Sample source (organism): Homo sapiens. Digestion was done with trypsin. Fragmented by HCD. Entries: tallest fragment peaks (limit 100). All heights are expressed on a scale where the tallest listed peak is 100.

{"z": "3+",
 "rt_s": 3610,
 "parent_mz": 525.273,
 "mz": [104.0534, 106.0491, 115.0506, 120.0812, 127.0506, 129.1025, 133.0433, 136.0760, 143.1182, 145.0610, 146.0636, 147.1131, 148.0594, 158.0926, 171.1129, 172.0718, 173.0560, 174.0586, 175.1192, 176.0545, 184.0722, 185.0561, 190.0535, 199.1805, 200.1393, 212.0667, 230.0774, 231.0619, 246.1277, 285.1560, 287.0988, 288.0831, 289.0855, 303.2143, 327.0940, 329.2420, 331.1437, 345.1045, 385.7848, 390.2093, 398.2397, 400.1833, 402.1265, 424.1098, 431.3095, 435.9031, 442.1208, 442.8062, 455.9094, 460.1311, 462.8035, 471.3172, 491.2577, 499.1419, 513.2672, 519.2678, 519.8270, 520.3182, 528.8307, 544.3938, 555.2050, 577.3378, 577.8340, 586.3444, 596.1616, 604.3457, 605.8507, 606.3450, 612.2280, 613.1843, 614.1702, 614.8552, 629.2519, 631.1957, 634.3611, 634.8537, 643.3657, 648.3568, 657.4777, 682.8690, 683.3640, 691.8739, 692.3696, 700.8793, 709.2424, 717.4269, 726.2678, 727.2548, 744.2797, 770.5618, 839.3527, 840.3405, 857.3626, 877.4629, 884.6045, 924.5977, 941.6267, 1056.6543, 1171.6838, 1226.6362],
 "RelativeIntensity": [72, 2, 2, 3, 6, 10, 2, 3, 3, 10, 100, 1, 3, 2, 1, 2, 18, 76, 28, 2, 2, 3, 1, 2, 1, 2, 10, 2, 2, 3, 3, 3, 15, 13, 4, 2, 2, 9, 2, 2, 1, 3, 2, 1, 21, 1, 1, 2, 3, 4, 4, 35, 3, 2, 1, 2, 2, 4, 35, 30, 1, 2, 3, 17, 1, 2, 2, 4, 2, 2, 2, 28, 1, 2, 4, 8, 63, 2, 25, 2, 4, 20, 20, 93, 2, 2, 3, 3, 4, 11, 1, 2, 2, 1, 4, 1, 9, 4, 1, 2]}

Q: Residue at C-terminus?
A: Arginine, R.

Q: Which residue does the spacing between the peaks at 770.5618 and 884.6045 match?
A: The gap equals 114.0427 and corresponds to asparagine (N), which has a residue mass of 114.0429.

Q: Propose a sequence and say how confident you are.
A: [Acetyl]-MDGGDDGNLIIKKR
Estimated probability: 0.99

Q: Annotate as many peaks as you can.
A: 104.0534 = immonium M, 115.0506 = internal GG, 145.0610 = internal DG-CO, 146.0636 = a1, 158.0926 = y1-NH3, 172.0718 = internal GN, 173.0560 = internal DG, 174.0586 = b1, 175.1192 = y1, 230.0774 = internal DGG, 231.0619 = internal DD, 285.1560 = internal GNL, 287.0988 = internal DGN, 288.0831 = internal GDD, 289.0855 = b2, 303.2143 = y2, 329.2420 = y5++, 345.1045 = internal DGGD, 385.7848 = y6++, 398.2397 = internal GNLI, 400.1833 = internal DGNL, 402.1265 = internal DDGN, 431.3095 = y3, 442.8062 = y7++, 462.8035 = y8-NH3++, 471.3172 = y8++, 519.2678 = precursor-H2O+++, 519.8270 = y9-H2O++, 520.3182 = y9-NH3++, 528.8307 = y9++, 544.3938 = y4, 577.3378 = y10-H2O++, 577.8340 = y10-NH3++, 586.3444 = y10++, 605.8507 = y11-H2O++, 606.3450 = y11-NH3++, 614.8552 = y11++, 634.3611 = y12-H2O++, 634.8537 = y12-NH3++, 643.3657 = y12++, 657.4777 = y5, 691.8739 = y13-H2O++, 692.3696 = y13-NH3++, 700.8793 = y13++, 770.5618 = y6, 884.6045 = y7, 924.5977 = y8-NH3, 941.6267 = y8, 1056.6543 = y9, 1171.6838 = y10

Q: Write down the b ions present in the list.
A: b1 and b2.

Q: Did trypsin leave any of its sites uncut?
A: Missed cleavage count: 2; located after K12 and K13.

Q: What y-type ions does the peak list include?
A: y1, y2, y3, y4, y5, y6, y7, y8, y9, y10, y11, y12 and y13.